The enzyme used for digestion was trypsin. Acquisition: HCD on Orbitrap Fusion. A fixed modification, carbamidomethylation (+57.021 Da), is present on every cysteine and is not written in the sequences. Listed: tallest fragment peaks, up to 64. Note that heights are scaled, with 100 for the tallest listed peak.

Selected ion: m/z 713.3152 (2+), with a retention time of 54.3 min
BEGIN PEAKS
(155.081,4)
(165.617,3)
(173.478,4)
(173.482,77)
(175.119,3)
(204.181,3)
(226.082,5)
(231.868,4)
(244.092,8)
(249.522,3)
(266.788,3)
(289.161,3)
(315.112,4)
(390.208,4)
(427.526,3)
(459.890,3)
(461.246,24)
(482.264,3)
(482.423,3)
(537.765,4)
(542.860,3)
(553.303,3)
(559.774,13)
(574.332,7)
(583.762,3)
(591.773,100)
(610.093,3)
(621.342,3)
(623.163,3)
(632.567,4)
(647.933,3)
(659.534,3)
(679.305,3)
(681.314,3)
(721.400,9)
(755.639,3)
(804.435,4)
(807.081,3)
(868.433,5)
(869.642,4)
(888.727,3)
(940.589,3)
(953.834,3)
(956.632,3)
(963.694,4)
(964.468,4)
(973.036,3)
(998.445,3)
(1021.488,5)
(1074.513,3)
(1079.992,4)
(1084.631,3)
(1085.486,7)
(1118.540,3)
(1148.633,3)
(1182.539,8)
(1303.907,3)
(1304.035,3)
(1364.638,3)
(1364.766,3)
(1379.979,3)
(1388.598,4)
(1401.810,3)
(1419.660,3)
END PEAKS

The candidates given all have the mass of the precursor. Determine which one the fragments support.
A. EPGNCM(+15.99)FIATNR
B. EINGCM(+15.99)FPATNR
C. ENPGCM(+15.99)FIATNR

ENPGCM(+15.99)FIATNR, listed as C. The b and y ion matches total 7 for A, 4 for B and 11 for C.

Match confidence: near certain
Interpreted peaks: y1 = 175.119, y2 = 289.161, y3 = 390.208, y4 = 461.246, y5 = 574.332, y6 = 721.400, y7 = 868.433, y9 = 1085.486, y10 = 1182.539, y10 2+ = 591.773, b2 = 244.092, y7-CH4SO = 804.435, y8-CH4SO = 964.468, y9-CH4SO = 1021.488, y10-CH4SO = 1118.540, y10-CH4SO 2+ = 559.774, b2-H2O = 226.082, prec-CH4SO 2+ = 681.314, int. PG = 155.081, int. PGC = 315.112